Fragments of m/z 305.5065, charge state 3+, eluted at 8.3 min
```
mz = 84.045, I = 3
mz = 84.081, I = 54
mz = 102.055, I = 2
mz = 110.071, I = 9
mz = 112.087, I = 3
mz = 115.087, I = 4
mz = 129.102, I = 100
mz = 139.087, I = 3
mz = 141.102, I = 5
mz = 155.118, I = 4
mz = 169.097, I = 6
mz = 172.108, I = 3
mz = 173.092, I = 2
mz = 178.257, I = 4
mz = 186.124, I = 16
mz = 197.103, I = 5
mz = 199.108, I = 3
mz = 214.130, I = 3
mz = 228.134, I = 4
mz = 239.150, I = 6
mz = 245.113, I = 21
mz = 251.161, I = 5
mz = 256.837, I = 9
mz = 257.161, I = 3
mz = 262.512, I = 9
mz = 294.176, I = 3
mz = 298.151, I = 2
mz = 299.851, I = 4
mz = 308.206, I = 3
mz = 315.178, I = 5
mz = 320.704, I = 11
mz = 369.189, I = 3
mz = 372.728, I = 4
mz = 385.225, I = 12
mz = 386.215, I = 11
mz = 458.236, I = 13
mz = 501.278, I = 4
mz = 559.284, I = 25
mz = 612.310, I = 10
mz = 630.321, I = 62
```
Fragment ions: immonium E-H2O (84.045), immonium K-NH3 (84.081), immonium E (102.055), immonium R-NH3 (112.087), a(2) (129.102), b(2)-H2O (139.087), AT internal (173.092), GK internal (186.124), GR internal (214.130), y(2) (245.113), GKA internal (257.161), TGR internal (315.178), ATGR internal (386.215), y(4) (458.236), y(5) (559.284), y(6)-H2O (612.310), y(6) (630.321)
Ranking:
1. VGKATGRPE | almost certain
Calculated monoisotopic mass: 913.4981 Da; Intensity explained: 74%; Bonds covered: 4 of 8; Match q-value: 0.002; From protein: U3 small nucleolar ribonucleoprotein protein MPP10 (MPHOSPH10, O00566); Protein positions: 18-26; Protein's organism: Homo sapiens

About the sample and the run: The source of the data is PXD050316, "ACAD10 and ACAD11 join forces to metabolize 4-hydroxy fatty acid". Source species: Homo sapiens. Recorded for this sample: material: cell lysate affinity pull-down; extract: anti-HA pull-down. The digesting enzyme was Glu-C. How were the spectra acquired? On Orbitrap Fusion Lumos, using HCD.